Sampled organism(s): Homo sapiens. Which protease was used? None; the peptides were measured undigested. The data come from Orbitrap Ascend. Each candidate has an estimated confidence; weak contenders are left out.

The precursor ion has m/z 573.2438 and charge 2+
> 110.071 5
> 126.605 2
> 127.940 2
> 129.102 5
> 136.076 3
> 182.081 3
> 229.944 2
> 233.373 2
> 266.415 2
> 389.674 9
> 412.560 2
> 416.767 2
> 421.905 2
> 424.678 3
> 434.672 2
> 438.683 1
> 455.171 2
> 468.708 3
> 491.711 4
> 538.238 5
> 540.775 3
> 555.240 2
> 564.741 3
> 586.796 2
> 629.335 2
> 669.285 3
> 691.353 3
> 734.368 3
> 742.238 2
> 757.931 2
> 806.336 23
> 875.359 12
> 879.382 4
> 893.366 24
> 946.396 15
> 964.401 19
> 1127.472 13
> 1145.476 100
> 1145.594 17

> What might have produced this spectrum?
{"HERDMHSAY": "high"}

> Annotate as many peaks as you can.
m/z 110.071: Imm-H
m/z 136.076: Imm-Y
m/z 182.081: y1
m/z 438.683: b7-NH3²⁺
m/z 538.238: b4
m/z 669.285: b5
m/z 806.336: b6
m/z 875.359: b7-H2O
m/z 879.382: y7
m/z 893.366: b7
m/z 946.396: b8-H2O
m/z 964.401: b8
m/z 1145.476: p